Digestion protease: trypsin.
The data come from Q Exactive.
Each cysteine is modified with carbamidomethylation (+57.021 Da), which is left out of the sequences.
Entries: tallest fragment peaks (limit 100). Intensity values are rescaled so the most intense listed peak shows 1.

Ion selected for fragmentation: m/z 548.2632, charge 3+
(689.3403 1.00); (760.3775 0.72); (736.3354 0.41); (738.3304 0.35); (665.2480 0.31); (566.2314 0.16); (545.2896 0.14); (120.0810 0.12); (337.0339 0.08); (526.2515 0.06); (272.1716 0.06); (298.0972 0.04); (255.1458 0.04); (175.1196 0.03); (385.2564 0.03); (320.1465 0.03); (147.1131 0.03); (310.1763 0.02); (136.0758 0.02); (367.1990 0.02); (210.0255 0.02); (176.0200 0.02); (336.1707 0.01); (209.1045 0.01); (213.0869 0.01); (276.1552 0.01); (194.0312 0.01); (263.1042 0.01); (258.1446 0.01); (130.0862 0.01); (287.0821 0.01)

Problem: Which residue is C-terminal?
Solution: R, arginine.

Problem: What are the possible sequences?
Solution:
1. AHNQDLGFAGSCLPR 99%

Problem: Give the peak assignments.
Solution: F immonium 120.0810, y1 175.1196, b2 209.1045, y2-NH3 255.1458, y2 272.1716, y6-H2O^2 336.1707, y3 385.2564, y4 545.2896, b5 566.2314, y6 689.3403, b7 736.3354, y7 760.3775

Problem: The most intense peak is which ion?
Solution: Peak m/z 689.3403 -> y6: the last 6 residues (GSCLPR), charge 1+.